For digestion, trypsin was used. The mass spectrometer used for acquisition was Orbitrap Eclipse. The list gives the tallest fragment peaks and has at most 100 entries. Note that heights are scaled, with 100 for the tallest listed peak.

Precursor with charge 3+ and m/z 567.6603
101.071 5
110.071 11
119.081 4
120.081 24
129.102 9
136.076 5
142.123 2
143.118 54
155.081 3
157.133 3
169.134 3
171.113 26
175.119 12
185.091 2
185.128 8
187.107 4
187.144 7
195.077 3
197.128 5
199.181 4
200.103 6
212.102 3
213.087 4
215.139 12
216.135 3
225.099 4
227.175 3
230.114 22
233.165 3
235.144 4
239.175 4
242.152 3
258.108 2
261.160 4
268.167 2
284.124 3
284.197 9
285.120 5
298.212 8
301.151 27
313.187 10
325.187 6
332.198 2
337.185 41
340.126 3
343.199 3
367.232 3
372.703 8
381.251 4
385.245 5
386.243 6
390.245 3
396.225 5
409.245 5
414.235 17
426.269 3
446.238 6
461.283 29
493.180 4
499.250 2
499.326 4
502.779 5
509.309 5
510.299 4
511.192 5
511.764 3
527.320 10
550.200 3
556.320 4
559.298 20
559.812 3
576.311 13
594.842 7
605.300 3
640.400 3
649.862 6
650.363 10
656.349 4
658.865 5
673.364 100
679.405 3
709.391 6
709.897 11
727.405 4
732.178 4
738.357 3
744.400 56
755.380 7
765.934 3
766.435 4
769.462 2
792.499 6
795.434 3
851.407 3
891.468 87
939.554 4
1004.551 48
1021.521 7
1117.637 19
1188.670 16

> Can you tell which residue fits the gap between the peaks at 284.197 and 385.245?
The two peaks differ by 101.048; this matches threonine (T), residue mass 101.048.

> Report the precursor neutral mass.
With 1.00728 as the proton mass, (m/z − 1.00728) × 3 = 1699.959 Da.

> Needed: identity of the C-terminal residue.
R, arginine.

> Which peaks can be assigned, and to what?
| m/z | ion |
|---|---|
| 175.119 | y(1) +R |
| 390.245 | y(3) +SK |
| 461.283 | y(4) +A |
| 576.311 | y(5) +D |
| 673.364 | y(6) +P |
| 337.185 | y(6)^2 |
| 744.400 | y(7) +A |
| 372.703 | y(7)^2 |
| 891.468 | y(8) +F |
| 446.238 | y(8)^2 |
| 1004.551 | y(9) +L |
| 502.779 | y(9)^2 |
| 1117.637 | y(10) +L |
| 1188.670 | y(11) +A |
| 594.842 | y(11)^2 |
| 658.865 | y(12)^2 +Q |
| 709.391 | y(13)^2 +T |
| 765.934 | y(14)^2 +L |
| 171.113 | b(2) +GL |
| 284.197 | b(3) +L |
| 385.245 | b(4) +T |
| 649.862 | y(12)-H2O^2 |
| 650.363 | y(12)-NH3^2 |
| 367.232 | b(4)-H2O |
| 792.499 | b(8)-H2O |
| 143.118 | a(2) |
| 157.133 | internal AL-CO |
| 185.091 | internal PD-CO |
| 185.128 | internal AL |
| 187.144 | internal LT-CO |
| 197.128 | internal LT-H2O |
| 199.181 | internal LL-CO |
| 200.103 | internal QA |
| 212.102 | internal TQ-H2O |
| 213.087 | internal PD |
| 215.139 | internal LT |
| 216.135 | internal SK |
| 227.175 | internal LL |
| 230.114 | internal TQ |
| 233.165 | internal LF-CO |
| 261.160 | internal LF |
| 284.124 | internal APD |
| 298.212 | internal ALL |
| 301.151 | internal TQA |
| 313.187 | internal QAL |
| 325.187 | internal LTQ-H2O |
| 332.198 | internal LFA |
| 343.199 | internal LTQ |
| 414.235 | internal LTQA |
| 426.269 | internal QALL |
| 499.250 | internal PDASK |
| 101.071 | Q immonium |
| 120.081 | F immonium |
| 766.435 | y(14)^2 iso1 |

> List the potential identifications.
* GLLTQALLFAPDASKR, 99%

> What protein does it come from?
Uncharacterized protein (TGME49_309760, A0A125YL18), residues 264 to 279.